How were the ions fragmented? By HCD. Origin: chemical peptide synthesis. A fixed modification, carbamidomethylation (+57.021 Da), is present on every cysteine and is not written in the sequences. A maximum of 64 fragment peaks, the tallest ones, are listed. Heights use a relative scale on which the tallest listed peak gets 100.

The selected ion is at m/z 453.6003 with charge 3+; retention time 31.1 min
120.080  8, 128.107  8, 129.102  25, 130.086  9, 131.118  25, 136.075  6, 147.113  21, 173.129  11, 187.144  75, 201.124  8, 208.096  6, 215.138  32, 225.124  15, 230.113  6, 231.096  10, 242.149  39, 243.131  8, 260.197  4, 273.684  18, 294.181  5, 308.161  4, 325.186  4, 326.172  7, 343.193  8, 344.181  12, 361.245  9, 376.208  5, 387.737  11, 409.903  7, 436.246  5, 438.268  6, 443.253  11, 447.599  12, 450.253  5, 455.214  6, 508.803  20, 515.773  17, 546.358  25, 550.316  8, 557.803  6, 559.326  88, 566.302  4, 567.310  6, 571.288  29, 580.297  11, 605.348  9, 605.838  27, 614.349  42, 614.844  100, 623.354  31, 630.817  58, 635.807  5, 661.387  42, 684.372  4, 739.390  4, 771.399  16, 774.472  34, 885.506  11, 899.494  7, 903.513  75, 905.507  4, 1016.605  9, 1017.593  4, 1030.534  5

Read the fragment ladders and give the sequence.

The precursor has m/z 453.6003 and charge 3+, which gives a neutral mass of 1357.779 Da.

y ions in order from the C-terminus, measured from water plus a proton (19.018):
y1 147.113: +128.095 = K
y2 260.197: +113.084 = L/I
y3 361.245: +101.048 = T
y5 546.358: +185.113 = a gap consistent with G + K
y6 661.387: +115.029 = D
y7 774.472: +113.085 = L/I
y8 903.513: +129.041 = E
y9 1016.605: +113.092 = L/I
Delta (MH+ - last y): 342.18 = a gap consistent with R + W

From a start of one proton (1.007), the b ions read from the N-terminal end:
b2 242.149: +241.142 = a gap consistent with L/I + Q
b3 343.193: +101.044 = T

Together the steps give [241.142 Da]TLELD[185.113 Da]TLK, with each open stretch written as its mass. Leu and Ile weigh the same, so both are written L.

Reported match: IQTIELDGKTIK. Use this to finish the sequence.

- IQ: calculated 241.143, observed 241.142
- GK: calculated 185.116, observed 185.113
Its calculated mass is 1357.782 Da, and the precursor gives 1357.779.

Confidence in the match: almost certain
Peak identities: y1 +K = 147.113; y2 +I = 260.197; y3 +T = 361.245; y5 +GK = 546.358; y5²⁺ = 273.684; y6 +D = 661.387; y7 +L = 774.472; y7²⁺ = 387.737; y8 +E = 903.513; y9 +I = 1016.605; y9²⁺ = 508.803; y10²⁺ +T = 559.326; y11²⁺ +Q = 623.354; b2 +IQ = 242.149; b3 +T = 343.193; y1-H2O = 129.102; y1-NH3 = 130.086; y8-H2O = 885.506; y8-H2O²⁺ = 443.253; y10-H2O²⁺ = 550.316; y11-H2O²⁺ = 614.349; y11-NH3²⁺ = 614.844; b2-NH3 = 225.124; b3-H2O = 325.186; b3-NH3 = 326.172; b4-H2O = 438.268; b5-H2O = 567.310; prec-H2O³⁺ = 447.599; internal TI-CO = 187.144; internal TI = 215.138; internal QT = 230.113; internal TIE = 344.181